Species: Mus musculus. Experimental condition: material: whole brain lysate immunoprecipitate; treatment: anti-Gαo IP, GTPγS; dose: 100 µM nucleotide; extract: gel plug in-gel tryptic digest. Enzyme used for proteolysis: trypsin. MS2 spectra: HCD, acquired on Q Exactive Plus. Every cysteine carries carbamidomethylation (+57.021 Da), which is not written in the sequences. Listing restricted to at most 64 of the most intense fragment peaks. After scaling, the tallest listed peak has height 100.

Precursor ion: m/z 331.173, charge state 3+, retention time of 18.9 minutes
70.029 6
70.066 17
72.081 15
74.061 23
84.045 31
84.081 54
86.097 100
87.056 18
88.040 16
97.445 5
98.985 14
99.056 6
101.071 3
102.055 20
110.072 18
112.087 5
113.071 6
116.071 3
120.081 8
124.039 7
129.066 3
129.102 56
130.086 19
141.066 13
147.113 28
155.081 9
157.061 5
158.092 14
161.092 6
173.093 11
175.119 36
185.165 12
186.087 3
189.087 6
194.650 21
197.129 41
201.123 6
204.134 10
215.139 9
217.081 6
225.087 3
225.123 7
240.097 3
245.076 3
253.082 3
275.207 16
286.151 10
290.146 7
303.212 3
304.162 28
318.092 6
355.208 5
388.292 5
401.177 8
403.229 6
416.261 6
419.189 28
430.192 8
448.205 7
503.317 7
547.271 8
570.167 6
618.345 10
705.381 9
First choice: NATSDDIKK
Assignment confidence: very strong, 99%
Chemical formula: C40H70N12O17 | Theoretical neutral mass: 990.4982 Da | Explained intensity: 45% | Cleavages seen: 7 of 8 | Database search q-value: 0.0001 | From protein: DnaJ homolog subfamily C member 5 (Dnajc5, P60904) | Protein positions: 25-33 | Protein's organism: Mus musculus | Stretches of unproven order: N1-A2
Ion assignments:
86.097 → immonium L/I
129.102 → y1-H2O
84.081 → immonium K-NH3
147.113 → y1
74.061 → y1 2+
194.650 → y3 2+
130.086 → y1-NH3
87.056 → a1
275.207 → y2
88.040 → immonium D
158.092 → a2
618.345 → y5
705.381 → y6
503.317 → y4
318.092 → int(SDD)
388.292 → y3
186.087 → b2